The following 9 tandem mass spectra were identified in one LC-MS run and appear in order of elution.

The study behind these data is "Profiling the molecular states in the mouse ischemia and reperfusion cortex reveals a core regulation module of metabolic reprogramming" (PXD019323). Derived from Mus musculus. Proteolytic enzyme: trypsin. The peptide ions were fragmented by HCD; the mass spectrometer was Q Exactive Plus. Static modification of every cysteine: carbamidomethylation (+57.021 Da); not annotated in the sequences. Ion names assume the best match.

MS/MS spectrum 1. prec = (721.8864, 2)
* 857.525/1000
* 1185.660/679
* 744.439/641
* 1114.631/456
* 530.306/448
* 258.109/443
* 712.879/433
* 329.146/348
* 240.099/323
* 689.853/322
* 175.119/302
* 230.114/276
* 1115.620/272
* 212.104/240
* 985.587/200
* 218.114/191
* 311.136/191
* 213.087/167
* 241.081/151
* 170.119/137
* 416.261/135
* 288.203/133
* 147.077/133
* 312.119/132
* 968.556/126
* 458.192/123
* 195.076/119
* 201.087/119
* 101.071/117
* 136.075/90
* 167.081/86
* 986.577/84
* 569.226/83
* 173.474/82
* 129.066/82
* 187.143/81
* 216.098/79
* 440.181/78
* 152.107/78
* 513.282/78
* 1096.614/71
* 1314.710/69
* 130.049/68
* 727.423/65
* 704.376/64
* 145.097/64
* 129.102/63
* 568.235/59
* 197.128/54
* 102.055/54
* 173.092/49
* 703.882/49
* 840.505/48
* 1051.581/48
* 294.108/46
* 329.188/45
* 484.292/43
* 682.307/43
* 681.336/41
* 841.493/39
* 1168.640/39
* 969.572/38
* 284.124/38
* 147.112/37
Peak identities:
| m/z | ion |
|---|---|
| 175.119 | y1 +R |
| 288.203 | y2 +I |
| 416.261 | y3 +Q |
| 530.306 | y4 +N |
| 744.439 | y5 +K[+86.0368] |
| 857.525 | y6 +L |
| 985.587 | y7 +Q |
| 1114.631 | y8 +E |
| 1185.660 | y9 +A |
| 1314.710 | y10 +E |
| 258.109 | b2 +QE |
| 329.146 | b3 +A |
| 458.192 | b4 +E |
| 513.282 | y4-17 |
| 727.423 | y5-17 |
| 840.505 | y6-17 |
| 968.556 | y7-17 |
| 1096.614 | y8-18 |
| 1168.640 | y9-17 |
| 240.099 | b2-18 |
| 241.081 | b2-17 |
| 311.136 | b3-18 |
| 312.119 | b3-17 |
| 440.181 | b4-18 |
| 568.235 | b5-18 |
| 569.226 | b5-17 |
| 682.307 | b6-17 |
| 101.071 | a1 |
| 230.114 | a2 |
| 712.879 | precursor-18^2 |
| 173.092 | int EA-28 |
| 201.087 | int EA |
| 102.055 | imm E |
Ranking:
#1 QEAEQLK[+86.0368]NQIR [highly likely, 90%]

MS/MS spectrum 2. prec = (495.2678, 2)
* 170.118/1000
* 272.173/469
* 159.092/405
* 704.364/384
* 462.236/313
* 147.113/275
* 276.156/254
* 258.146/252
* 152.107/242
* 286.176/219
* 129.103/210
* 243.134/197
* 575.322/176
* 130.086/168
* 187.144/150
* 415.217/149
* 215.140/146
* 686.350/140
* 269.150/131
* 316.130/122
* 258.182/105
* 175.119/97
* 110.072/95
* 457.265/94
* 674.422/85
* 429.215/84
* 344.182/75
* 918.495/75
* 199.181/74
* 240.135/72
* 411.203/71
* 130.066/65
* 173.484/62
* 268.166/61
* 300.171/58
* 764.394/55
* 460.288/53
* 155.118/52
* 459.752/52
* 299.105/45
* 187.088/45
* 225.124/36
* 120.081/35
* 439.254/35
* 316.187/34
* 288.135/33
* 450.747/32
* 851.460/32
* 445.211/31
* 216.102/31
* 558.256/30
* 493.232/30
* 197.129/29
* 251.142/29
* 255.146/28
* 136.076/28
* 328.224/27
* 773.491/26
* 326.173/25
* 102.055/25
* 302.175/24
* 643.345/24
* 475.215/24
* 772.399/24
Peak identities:
| m/z | ion |
|---|---|
| 147.113 | y1 +K |
| 276.156 | y2 +E |
| 462.236 | y3 +W |
| 575.322 | y4 +L |
| 704.364 | y5 +E |
| 918.495 | y6 +K[+86.0368] |
| 459.752 | y6^2 |
| 286.176 | b2 +AK[+86.0368] |
| 415.217 | b3 +E |
| 129.103 | y1-18 |
| 130.086 | y1-17 |
| 258.146 | y2-18 |
| 445.211 | y3-17 |
| 686.350 | y5-18 |
| 450.747 | y6-18^2 |
| 268.166 | b2-18 |
| 269.150 | b2-17 |
| 258.182 | a2 |
| 215.140 | int EL-28 |
| 225.124 | int EL-18 |
| 243.134 | int EL |
| 288.135 | int WE-28 |
| 300.171 | int LW |
| 316.130 | int WE |
| 316.187 | int K[+86.0368]E-28 |
| 326.173 | int K[+86.0368]E-18 |
| 344.182 | int K[+86.0368]E |
| 411.203 | int ELW-18 |
| 429.215 | int ELW |
| 439.254 | int K[+86.0368]EL-18 |
| 457.265 | int K[+86.0368]EL |
| 558.256 | int ELWE |
| 643.345 | int K[+86.0368]ELW |
| 102.055 | imm E |
| 159.092 | imm W |
Ranking:
#1 AK[+86.0368]ELWEK [highly likely, 90%]

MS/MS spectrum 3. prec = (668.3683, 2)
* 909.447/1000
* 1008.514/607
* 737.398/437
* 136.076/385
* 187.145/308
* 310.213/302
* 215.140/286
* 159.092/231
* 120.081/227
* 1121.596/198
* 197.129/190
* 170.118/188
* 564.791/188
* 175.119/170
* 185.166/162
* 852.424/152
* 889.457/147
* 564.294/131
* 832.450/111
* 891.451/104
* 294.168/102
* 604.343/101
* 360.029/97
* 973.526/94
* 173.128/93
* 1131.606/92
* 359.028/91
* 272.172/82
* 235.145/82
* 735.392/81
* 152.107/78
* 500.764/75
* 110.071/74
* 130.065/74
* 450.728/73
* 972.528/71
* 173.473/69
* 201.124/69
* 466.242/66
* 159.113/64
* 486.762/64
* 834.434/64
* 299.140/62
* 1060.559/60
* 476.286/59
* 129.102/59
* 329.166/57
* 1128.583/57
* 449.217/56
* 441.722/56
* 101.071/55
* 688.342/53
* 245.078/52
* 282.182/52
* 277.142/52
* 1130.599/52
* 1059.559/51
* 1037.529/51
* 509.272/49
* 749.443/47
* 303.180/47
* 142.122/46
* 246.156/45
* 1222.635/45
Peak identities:
| m/z | ion |
|---|---|
| 175.119 | y1 +R |
| 246.156 | y2 +A |
| 303.180 | y3 +G |
| 466.242 | y4 +Y |
| 737.398 | y6 +GK[+86.0368] |
| 852.424 | y7 +D |
| 909.447 | y8 +G |
| 1008.514 | y9 +V |
| 1121.596 | y10 +I |
| 1222.635 | y11 +T |
| 215.140 | b2 +LT |
| 449.217 | y4-17 |
| 197.129 | b2-18 |
| 310.213 | b3-18 |
| 187.145 | a2 |
| 136.076 | imm Y |
Ranking:
#1 LTIVGDGK[+86.0368]YGAR [highly likely, 90%]

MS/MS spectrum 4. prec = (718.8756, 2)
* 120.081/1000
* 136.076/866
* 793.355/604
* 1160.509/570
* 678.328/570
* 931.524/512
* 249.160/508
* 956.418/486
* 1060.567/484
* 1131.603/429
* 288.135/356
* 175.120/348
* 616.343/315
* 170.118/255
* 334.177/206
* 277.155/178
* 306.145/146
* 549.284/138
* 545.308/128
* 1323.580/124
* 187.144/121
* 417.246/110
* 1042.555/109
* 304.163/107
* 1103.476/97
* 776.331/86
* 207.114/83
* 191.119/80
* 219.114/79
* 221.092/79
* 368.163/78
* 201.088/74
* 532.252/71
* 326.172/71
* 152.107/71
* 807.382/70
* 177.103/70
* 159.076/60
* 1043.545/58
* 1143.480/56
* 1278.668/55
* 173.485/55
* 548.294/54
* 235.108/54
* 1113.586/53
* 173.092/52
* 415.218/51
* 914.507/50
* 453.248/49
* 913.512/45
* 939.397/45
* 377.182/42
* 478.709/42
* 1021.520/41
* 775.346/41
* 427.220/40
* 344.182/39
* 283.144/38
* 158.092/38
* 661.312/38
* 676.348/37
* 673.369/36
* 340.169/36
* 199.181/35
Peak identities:
| m/z | ion |
|---|---|
| 175.120 | y1 +R |
| 304.163 | y2 +E |
| 417.246 | y3 +L |
| 545.308 | y4 +Q |
| 616.343 | y5 +A |
| 931.524 | y7 +K[+86.0368]T |
| 1060.567 | y8 +E |
| 1131.603 | y9 +A |
| 1278.668 | y10 +F |
| 159.076 | b2 +AS |
| 306.145 | b3 +F |
| 377.182 | b4 +A |
| 158.092 | y1-17 |
| 913.512 | y7-18 |
| 914.507 | y7-17 |
| 1042.555 | y8-18 |
| 1043.545 | y8-17 |
| 1113.586 | y9-18 |
| 288.135 | b3-18 |
| 173.092 | int TA |
| 191.119 | int FA-28 |
| 201.088 | int AE |
| 207.114 | int SF-28 |
| 219.114 | int FA |
| 235.108 | int SF |
| 326.172 | int EK[+86.0368]-18 |
| 344.182 | int EK[+86.0368] |
| 415.218 | int AEK[+86.0368] |
| 120.081 | imm F |
Ranking:
#1 ASFAEK[+86.0368]TAQLER [highly likely, 90%]

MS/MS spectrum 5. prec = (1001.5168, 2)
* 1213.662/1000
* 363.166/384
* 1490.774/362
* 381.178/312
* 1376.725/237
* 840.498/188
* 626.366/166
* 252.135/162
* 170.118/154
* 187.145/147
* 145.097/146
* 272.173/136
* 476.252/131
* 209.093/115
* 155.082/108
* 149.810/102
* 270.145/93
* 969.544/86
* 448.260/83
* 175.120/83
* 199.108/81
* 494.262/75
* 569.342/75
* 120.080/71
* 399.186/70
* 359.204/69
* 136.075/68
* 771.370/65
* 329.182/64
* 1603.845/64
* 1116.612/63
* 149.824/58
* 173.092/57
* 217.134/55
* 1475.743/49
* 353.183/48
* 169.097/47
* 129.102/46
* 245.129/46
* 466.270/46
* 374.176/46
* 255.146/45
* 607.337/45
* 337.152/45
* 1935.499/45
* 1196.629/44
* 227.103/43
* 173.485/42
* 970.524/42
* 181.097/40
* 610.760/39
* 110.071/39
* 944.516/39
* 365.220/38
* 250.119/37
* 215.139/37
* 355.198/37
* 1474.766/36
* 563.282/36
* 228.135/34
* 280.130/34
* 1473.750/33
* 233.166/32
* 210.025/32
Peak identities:
| m/z | ion |
|---|---|
| 175.120 | y1 +R |
| 272.173 | y2 +P |
| 359.204 | y3 +S |
| 569.342 | y5 +PL |
| 626.366 | y6 +G |
| 840.498 | y7 +K[+86.0368] |
| 969.544 | y8 +E |
| 1116.612 | y9 +F |
| 1213.662 | y10 +P |
| 607.337 | y10^2 |
| 1376.725 | y11 +Y |
| 1490.774 | y12 +N |
| 1603.845 | y13 +I |
| 227.103 | b2 +EP |
| 399.186 | b4 +AT |
| 255.146 | y2-17 |
| 1196.629 | y10-17 |
| 1473.750 | y12-17 |
| 209.093 | b2-18 |
| 280.130 | b3-18 |
| 381.178 | b4-18 |
| 494.262 | b5-18 |
| 771.370 | b7-18 |
| 199.108 | a2 |
| 270.145 | a3 |
| 145.097 | int AT-28 |
| 155.082 | int GP |
| 169.097 | int PA |
| 173.092 | int AT |
| 187.145 | int TI-28 |
| 215.139 | int TI |
| 217.134 | int PF-28 |
| 228.135 | int IN |
| 245.129 | int PF |
| 329.182 | int TIN |
| 355.198 | int GPLS |
| 120.080 | imm F |
| 136.075 | imm Y |
| 1474.766 | y12-17+i |
Ranking:
#1 EPATINYPFEK[+86.0368]GPLSPR [highly likely, 90%]

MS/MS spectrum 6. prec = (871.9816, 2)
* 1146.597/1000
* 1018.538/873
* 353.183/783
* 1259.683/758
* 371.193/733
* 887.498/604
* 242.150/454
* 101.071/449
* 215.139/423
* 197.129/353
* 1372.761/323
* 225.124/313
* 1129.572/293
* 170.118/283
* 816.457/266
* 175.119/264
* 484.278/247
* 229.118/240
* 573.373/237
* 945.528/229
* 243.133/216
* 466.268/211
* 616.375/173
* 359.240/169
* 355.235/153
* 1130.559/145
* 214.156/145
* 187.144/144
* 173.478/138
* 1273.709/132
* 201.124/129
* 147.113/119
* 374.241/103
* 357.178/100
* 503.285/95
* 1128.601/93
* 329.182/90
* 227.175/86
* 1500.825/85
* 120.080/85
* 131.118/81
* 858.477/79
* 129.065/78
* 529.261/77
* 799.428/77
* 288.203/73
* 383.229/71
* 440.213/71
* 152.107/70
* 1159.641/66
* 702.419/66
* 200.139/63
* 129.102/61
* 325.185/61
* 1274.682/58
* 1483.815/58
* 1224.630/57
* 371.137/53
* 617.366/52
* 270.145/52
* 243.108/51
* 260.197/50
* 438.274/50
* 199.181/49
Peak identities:
| m/z | ion |
|---|---|
| 175.119 | y1 +R |
| 288.203 | y2 +L |
| 359.240 | y3 +A |
| 573.373 | y4 +K[+86.0368] |
| 702.419 | y5 +E |
| 816.457 | y6 +N |
| 887.498 | y7 +A |
| 1018.538 | y8 +M |
| 1146.597 | y9 +Q |
| 1259.683 | y10 +L |
| 1372.761 | y11 +L |
| 1500.825 | y12 +Q |
| 243.133 | b2 +EI |
| 371.193 | b3 +Q |
| 484.278 | b4 +L |
| 799.428 | y6-17 |
| 1129.572 | y9-17 |
| 225.124 | b2-18 |
| 353.183 | b3-18 |
| 466.268 | b4-18 |
| 215.139 | a2 |
| 199.181 | int LL-28 |
| 214.156 | int IQ-28 |
| 227.175 | int LL |
| 242.150 | int IQ |
| 355.235 | int IQL |
| 529.261 | int ANEK[+86.0368] |
| 101.071 | imm Q |
Ranking:
#1 EIQLLQMANEK[+86.0368]ALR [highly likely, 90%]

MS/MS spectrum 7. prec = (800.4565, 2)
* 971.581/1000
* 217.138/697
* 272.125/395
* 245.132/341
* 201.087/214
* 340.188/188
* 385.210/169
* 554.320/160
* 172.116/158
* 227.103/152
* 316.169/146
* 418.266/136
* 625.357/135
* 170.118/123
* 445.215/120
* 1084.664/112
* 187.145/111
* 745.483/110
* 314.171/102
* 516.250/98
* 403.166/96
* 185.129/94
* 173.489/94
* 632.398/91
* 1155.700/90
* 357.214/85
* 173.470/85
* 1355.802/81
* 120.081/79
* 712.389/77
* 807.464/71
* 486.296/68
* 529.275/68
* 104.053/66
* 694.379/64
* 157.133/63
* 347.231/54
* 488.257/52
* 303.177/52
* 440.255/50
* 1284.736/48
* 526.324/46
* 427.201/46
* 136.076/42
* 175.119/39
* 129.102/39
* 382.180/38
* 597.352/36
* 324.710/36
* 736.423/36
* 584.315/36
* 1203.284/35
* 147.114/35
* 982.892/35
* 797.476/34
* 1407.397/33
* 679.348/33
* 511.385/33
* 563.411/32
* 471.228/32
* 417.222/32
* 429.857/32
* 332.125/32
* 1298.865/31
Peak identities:
| m/z | ion |
|---|---|
| 147.114 | y1 +K |
| 347.231 | y3 +SI |
| 418.266 | y4 +A |
| 632.398 | y5 +K[+86.0368] |
| 745.483 | y6 +L |
| 971.581 | y8 +PE |
| 486.296 | y8^2 |
| 1084.664 | y9 +I |
| 1155.700 | y10 +A |
| 1284.736 | y11 +E |
| 245.132 | b2 +MI |
| 316.169 | b3 +A |
| 445.215 | b4 +E |
| 516.250 | b5 +A |
| 129.102 | y1-18 |
| 427.201 | b4-18 |
| 217.138 | a2 |
| 488.257 | a5 |
| 157.133 | int IA-28 |
| 185.129 | int IA |
| 201.087 | int AE |
| 227.103 | int PE |
| 272.125 | int AEA |
| 314.171 | int IAE |
| 340.188 | int IPE |
| 385.210 | int IAEA |
| 554.320 | int PELK[+86.0368] |
| 625.357 | int PELK[+86.0368]A |
| 712.389 | int PELK[+86.0368]AS |
| 104.053 | imm M |
Ranking:
#1 MIAEAIPELK[+86.0368]ASIK [highly likely, 90%]

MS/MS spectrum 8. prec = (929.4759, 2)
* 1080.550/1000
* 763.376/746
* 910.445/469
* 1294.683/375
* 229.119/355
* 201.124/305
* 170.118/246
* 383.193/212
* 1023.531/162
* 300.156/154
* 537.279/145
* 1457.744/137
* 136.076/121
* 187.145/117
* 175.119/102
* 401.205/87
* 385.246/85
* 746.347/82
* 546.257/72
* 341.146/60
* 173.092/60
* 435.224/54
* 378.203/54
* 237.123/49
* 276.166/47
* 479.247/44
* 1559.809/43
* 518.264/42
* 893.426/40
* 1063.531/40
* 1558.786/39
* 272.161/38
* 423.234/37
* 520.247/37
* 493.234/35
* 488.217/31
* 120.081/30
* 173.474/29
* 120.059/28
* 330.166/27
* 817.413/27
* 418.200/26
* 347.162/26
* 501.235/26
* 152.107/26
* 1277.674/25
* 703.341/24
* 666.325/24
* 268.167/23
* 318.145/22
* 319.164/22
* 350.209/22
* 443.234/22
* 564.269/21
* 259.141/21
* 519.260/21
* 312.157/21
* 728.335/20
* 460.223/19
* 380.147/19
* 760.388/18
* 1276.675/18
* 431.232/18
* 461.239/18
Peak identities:
| m/z | ion |
|---|---|
| 175.119 | y1 +R |
| 276.166 | y2 +T |
| 423.234 | y3 +F |
| 537.279 | y4 +N |
| 666.325 | y5 +E |
| 763.376 | y6 +P |
| 910.445 | y7 +F |
| 1023.531 | y8 +L |
| 1080.550 | y9 +G |
| 1294.683 | y10 +K[+86.0368] |
| 1457.744 | y11 +Y |
| 1558.786 | y12 +T |
| 229.119 | b2 +DL |
| 300.156 | b3 +A |
| 401.205 | b4 +T |
| 564.269 | b5 +Y |
| 259.141 | y2-17 |
| 520.247 | y4-17 |
| 746.347 | y6-17 |
| 893.426 | y7-17 |
| 1063.531 | y9-17 |
| 1276.675 | y10-18 |
| 383.193 | b4-18 |
| 546.257 | b5-18 |
| 760.388 | b6-18 |
| 817.413 | b7-18 |
| 201.124 | a2 |
| 272.161 | a3 |
| 173.092 | int AT |
| 341.146 | int PEN |
| 350.209 | int YK[+86.0368]-28 |
| 378.203 | int YK[+86.0368] |
| 385.246 | int K[+86.0368]GL |
| 435.224 | int YK[+86.0368]G |
| 488.217 | int FPEN |
| 120.081 | imm F |
| 136.076 | imm Y |
| 1277.674 | y10-18+i |
Ranking:
#1 DLATYK[+86.0368]GLFPENFTR [highly likely, 90%]

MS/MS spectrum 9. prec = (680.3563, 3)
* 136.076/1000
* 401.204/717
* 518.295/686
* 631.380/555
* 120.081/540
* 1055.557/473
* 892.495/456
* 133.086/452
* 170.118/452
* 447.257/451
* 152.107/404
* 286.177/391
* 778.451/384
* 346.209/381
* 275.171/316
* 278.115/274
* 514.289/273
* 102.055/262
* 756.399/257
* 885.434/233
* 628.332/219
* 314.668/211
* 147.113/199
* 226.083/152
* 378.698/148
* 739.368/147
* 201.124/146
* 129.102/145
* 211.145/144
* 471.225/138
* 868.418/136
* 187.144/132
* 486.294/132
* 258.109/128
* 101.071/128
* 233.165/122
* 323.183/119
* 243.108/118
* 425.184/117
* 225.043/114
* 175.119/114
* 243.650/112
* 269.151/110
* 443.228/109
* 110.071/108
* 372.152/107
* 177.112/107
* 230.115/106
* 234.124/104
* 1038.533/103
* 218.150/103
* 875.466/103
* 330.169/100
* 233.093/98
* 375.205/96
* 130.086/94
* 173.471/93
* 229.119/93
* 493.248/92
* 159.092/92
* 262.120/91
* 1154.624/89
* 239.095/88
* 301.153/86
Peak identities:
| m/z | ion |
|---|---|
| 147.113 | y1 +K |
| 218.150 | y2 +A |
| 275.171 | y3 +G |
| 346.209 | y4 +A |
| 447.257 | y5 +T |
| 518.295 | y6 +A |
| 631.380 | y7 +L |
| 778.451 | y8 +F |
| 892.495 | y9 +N |
| 1055.557 | y10 +Y |
| 1154.624 | y11 +V |
| 286.177 | b2 +AK[+86.0368] |
| 401.204 | b3 +D |
| 514.289 | b4 +I |
| 628.332 | b5 +N |
| 314.668 | b5^2 |
| 378.698 | b6^2 +Q |
| 885.434 | b7 +E |
| 129.102 | y1-18 |
| 130.086 | y1-17 |
| 201.124 | y2-17 |
| 875.466 | y9-17 |
| 1038.533 | y10-17 |
| 269.151 | b2-17 |
| 739.368 | b6-17 |
| 486.294 | a4 |
| 229.119 | int DI |
| 230.115 | int TAG |
| 234.124 | int NF-28 |
| 243.108 | int NQ |
| 258.109 | int QE |
| 262.120 | int NF |
| 278.115 | int YN |
| 301.153 | int ATAG |
| 330.169 | int K[+86.0368]D |
| 372.152 | int NQE |
| 375.205 | int NFL |
| 425.184 | int YNF |
| 471.225 | int DINQ |
| 101.071 | imm Q |
| 102.055 | imm E |
| 120.081 | imm F |
| 136.076 | imm Y |
Ranking:
#1 AK[+86.0368]DINQEVYNFLATAGAK [highly likely, 90%]